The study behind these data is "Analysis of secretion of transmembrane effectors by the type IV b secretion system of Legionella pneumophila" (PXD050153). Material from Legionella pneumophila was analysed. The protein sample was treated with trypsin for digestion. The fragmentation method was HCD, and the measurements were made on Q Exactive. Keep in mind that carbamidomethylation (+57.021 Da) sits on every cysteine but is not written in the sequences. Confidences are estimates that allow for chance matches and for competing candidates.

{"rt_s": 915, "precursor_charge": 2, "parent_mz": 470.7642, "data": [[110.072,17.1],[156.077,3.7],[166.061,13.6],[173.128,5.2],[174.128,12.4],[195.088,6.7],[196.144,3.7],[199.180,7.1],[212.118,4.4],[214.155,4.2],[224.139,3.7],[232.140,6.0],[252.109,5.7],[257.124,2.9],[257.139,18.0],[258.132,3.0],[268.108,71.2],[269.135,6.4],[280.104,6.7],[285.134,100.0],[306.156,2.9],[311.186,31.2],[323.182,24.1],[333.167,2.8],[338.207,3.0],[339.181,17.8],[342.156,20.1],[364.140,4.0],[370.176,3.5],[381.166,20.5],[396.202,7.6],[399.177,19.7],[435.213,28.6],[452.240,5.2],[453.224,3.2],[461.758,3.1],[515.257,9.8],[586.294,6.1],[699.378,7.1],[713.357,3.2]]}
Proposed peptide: QLIAPADGR
Chance of being right: 98%
PTMs: none
Molecular formula: C40H69N13O13
Calculated monoisotopic mass: 939.5138 Da
Precursor mass error: +0.1 ppm
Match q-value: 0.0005
Precursor neutral mass: 939.514 Da
Order not shown by the fragments: Q1-L2, P5-D7, G8-R9
Fragment ions:
285.134 y6-NH3²⁺
515.257 y5
699.378 y7
586.294 y6
232.140 y2
214.155 a2
224.139 b2-H2O
461.758 parent-H2O²⁺
258.132 y5²⁺
338.207 b3-NH3